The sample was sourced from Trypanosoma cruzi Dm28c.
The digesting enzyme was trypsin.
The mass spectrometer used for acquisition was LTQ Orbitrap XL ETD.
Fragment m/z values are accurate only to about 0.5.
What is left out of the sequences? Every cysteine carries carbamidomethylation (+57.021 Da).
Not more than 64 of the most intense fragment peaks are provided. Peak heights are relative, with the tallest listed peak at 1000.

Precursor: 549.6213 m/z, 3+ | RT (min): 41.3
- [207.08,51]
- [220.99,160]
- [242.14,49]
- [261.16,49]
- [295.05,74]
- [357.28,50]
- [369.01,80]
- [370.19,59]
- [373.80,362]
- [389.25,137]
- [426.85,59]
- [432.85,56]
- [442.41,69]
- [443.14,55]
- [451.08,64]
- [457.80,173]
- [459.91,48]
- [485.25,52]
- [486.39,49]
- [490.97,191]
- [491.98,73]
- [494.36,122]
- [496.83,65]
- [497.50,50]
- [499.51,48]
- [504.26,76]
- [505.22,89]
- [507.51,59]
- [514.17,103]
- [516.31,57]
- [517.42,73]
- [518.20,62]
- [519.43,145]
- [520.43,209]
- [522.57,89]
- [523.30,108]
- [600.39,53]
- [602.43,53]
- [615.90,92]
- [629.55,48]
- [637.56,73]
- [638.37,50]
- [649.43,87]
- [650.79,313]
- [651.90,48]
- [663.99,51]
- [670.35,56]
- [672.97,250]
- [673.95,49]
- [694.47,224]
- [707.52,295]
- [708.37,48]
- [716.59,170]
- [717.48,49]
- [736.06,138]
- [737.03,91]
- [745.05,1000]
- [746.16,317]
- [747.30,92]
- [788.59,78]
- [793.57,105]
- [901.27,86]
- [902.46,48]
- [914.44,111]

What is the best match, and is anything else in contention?
ASGSNDKPGSPLFLTR
Match probability: 99%

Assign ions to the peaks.
* 745.05 = y14 2+
* 373.80 = y6 2+
* 707.52 = y13-H2O 2+
* 672.97 = y12 2+
* 716.59 = y13 2+
* 736.06 = y14-H2O 2+
* 389.25 = y3
* 494.36 = y9 2+
* 514.17 = b6-H2O
* 615.90 = y11 2+
* 649.43 = y5
* 901.27 = b10
* 788.59 = y15 2+
* 902.46 = b10 isotope

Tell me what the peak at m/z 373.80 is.
That's y6 2+ at m/z 373.80, in other words the last 6 residues (PLFLTR), charge 2+.